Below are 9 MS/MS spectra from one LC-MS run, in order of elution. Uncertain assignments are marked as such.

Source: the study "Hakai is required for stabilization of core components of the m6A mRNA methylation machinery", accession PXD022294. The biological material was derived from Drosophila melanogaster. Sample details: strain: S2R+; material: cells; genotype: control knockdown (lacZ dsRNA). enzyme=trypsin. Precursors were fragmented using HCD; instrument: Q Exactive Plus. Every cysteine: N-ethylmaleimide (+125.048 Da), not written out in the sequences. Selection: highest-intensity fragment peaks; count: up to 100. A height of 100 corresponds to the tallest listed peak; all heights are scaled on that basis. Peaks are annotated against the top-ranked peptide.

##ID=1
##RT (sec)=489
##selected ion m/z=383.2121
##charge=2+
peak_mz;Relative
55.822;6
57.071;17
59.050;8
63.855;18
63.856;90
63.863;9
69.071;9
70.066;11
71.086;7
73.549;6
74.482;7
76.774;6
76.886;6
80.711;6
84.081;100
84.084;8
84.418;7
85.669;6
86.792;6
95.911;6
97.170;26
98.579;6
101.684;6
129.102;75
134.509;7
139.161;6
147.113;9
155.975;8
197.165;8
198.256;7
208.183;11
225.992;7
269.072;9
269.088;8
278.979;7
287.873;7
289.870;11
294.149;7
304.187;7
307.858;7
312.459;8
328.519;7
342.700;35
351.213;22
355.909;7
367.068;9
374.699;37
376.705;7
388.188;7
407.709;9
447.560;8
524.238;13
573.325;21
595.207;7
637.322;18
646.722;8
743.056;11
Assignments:
524.238: y5
637.322: y6
374.699: precursor-NH3²⁺
84.081: imm(K-NH3)
Best hit: KLGAEFT 0.45
Neutral mass: 764.410 Da

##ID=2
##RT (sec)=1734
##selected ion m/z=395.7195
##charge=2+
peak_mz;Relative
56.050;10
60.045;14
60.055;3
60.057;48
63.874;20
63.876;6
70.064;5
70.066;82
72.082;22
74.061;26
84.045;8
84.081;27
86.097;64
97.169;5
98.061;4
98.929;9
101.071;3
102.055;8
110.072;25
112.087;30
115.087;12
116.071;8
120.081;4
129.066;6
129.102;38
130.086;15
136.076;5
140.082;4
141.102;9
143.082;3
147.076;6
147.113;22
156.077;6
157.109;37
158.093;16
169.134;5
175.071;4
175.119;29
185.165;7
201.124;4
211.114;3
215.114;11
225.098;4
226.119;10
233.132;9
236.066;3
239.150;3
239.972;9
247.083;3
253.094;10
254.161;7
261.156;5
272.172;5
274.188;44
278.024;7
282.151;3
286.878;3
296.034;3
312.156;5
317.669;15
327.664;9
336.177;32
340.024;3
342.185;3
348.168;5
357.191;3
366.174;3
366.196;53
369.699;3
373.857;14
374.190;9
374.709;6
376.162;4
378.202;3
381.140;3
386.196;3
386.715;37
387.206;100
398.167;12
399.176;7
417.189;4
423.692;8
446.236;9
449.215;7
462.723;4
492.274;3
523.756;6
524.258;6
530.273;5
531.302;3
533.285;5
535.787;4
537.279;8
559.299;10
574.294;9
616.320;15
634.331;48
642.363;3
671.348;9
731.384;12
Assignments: nothing assigned
Best hit: not identified
Neutral mass: 789.424 Da

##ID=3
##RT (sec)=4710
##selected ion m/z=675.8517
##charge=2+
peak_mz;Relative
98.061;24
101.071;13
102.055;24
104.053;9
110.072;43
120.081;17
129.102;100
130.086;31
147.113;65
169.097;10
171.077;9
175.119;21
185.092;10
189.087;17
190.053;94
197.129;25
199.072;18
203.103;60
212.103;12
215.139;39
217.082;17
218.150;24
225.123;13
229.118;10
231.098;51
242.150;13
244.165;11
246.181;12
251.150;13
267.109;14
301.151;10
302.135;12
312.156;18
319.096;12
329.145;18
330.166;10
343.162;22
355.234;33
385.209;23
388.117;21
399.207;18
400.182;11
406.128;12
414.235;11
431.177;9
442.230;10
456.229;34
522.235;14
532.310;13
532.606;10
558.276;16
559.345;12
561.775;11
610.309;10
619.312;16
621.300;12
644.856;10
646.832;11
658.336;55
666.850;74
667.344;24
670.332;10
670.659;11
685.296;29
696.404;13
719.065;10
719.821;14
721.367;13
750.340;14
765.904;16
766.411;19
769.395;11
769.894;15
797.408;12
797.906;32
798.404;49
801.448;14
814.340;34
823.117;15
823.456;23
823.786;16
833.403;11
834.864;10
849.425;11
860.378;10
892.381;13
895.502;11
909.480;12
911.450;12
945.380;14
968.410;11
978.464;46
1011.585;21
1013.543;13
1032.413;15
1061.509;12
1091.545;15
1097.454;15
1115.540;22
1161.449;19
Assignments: nothing assigned
Best hit: unassigned
Neutral mass: 1349.689 Da

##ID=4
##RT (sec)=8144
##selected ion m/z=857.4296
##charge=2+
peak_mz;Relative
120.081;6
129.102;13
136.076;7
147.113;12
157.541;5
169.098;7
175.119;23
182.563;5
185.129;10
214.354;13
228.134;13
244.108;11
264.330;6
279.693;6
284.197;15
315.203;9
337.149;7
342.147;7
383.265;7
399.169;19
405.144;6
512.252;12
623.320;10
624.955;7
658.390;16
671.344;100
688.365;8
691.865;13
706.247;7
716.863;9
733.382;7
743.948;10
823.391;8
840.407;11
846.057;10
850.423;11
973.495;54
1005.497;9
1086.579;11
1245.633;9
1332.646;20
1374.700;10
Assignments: nothing assigned
Best hit: unknown
Neutral mass: 1712.845 Da

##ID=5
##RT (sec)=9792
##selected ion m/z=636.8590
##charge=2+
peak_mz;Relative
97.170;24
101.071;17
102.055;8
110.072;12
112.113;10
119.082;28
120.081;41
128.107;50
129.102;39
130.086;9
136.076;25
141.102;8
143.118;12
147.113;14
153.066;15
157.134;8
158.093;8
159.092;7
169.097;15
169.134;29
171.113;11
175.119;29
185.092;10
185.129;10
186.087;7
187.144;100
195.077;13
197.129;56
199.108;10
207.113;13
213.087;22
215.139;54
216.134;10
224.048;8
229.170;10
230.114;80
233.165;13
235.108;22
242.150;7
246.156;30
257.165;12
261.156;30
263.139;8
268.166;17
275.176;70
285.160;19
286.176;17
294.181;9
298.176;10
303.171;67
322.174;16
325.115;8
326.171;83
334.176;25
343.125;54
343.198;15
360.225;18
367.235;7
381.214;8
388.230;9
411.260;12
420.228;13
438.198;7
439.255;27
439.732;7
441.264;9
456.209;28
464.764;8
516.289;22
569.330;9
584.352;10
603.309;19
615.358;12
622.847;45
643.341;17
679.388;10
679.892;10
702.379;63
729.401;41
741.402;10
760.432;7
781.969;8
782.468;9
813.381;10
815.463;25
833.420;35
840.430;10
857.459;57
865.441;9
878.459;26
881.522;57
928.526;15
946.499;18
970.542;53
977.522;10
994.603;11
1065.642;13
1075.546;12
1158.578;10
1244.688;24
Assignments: nothing assigned
Best hit: not identified
Neutral mass: 1271.703 Da
Seems to contain ions of: TQLPTLSVALPVTPSKPR, charge 3, m/z 635.71; its peaks: y1 175.119, b2 230.114, b3 343.198, y5 584.352, y8 881.522, y9 994.603, y10 1065.642

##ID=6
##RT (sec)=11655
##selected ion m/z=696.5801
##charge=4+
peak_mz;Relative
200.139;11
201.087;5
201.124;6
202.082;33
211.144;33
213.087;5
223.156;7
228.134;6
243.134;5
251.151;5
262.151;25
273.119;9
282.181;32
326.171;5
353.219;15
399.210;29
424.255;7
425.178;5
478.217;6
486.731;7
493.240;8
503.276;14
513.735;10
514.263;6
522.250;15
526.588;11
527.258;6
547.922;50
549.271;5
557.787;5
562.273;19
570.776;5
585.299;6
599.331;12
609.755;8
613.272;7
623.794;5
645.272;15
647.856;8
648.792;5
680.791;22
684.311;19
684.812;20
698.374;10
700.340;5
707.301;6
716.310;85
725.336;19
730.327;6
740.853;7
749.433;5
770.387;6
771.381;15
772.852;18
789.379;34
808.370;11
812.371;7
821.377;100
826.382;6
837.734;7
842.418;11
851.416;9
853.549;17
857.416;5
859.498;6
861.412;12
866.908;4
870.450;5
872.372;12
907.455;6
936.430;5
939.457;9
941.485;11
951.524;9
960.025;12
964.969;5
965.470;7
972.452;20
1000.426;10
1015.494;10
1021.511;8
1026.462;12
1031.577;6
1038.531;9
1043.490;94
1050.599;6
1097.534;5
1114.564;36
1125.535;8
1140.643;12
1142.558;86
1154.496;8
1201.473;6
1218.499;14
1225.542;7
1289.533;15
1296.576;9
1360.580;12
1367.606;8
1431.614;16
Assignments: nothing assigned
Best hit: unassigned
Neutral mass: 2782.291 Da

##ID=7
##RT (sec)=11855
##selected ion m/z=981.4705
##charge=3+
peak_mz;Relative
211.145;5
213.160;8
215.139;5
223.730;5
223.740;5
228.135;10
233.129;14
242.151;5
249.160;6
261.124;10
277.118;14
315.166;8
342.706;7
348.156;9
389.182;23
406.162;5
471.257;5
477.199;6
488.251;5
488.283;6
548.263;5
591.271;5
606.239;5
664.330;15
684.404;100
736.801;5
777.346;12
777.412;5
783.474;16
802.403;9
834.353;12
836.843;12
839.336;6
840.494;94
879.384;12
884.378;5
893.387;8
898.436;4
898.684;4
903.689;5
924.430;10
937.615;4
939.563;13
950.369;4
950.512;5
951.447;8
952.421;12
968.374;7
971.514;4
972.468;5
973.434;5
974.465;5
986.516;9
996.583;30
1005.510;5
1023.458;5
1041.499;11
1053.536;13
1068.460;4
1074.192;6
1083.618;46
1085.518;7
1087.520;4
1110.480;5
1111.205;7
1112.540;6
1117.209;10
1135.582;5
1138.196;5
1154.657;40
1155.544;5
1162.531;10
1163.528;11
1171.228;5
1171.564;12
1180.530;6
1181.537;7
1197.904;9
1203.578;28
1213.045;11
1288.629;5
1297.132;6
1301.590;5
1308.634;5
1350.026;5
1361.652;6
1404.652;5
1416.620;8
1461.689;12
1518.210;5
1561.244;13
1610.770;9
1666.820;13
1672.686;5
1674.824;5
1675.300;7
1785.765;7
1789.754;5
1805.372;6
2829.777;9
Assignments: nothing assigned
Best hit: no reliable match
Neutral mass: 2941.390 Da

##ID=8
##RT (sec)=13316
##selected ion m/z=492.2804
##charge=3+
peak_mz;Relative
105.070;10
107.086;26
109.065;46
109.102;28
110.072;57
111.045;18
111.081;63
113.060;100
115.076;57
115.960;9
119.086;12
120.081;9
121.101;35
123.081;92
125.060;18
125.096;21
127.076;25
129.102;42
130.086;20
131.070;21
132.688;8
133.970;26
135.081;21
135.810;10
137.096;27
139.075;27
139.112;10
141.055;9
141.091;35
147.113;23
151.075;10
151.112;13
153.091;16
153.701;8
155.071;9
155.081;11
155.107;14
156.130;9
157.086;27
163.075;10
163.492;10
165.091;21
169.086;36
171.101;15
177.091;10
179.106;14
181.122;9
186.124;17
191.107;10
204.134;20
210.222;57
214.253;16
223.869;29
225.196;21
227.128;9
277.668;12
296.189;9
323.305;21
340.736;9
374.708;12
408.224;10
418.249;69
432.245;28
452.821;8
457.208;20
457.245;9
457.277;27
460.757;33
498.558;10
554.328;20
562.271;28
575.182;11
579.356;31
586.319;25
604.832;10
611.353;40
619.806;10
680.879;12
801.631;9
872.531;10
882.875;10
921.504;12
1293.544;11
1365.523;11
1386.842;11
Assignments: nothing assigned
Best hit: no confident match
Neutral mass: 1473.819 Da

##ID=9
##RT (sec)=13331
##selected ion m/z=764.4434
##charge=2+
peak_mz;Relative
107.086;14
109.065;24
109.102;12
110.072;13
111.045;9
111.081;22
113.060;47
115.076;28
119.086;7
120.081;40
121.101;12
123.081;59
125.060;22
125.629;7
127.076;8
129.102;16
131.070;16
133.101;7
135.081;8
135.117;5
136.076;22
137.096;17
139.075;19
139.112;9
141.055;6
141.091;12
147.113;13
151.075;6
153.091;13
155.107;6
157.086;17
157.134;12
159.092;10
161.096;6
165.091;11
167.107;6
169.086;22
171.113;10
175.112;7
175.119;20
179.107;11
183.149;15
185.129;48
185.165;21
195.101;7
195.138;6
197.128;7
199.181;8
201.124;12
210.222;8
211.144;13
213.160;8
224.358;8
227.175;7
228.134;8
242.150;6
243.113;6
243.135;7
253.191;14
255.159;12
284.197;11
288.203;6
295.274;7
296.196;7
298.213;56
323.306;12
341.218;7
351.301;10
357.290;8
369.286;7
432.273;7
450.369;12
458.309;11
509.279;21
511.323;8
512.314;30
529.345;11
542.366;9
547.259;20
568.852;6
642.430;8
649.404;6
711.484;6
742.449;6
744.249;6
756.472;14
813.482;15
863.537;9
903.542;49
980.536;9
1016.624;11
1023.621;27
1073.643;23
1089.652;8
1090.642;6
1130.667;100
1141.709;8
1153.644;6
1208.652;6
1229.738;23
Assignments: nothing assigned
Best hit: unidentified
Neutral mass: 1526.872 Da